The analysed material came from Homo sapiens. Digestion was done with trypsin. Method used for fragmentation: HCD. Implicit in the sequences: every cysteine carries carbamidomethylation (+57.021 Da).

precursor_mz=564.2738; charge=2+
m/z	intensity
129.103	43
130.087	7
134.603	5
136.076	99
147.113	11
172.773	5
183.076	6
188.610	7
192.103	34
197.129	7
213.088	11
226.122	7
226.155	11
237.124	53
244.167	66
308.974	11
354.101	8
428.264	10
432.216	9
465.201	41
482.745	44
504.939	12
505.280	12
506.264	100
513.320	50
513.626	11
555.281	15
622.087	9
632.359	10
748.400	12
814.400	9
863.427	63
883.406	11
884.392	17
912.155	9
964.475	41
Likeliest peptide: YTDNKFN(deam)PK
Probability: 0.80
Alternatives: YTDN(deam)KFNPK [0.15]
Positional isomers that this scan does not fully resolve.
From protein: Ras-related protein Rab-27B (RAB27B, O00194)
Protein positions: 29-37
Precursor neutral mass: 1126.533 Da
Fragment matches (top candidate):
- y4, 506.264
- imm Y, 136.076
- y2, 244.167
- y7, 863.427
- a2, 237.124
- y8²⁺, 482.745
- y1-H2O, 129.103
- y8, 964.475
- b7, 884.392
- y6, 748.400
- y1, 147.113
- int N(deam)P, 213.088
- y2-H2O, 226.155
- y7²⁺, 432.216
- y1-NH3, 130.087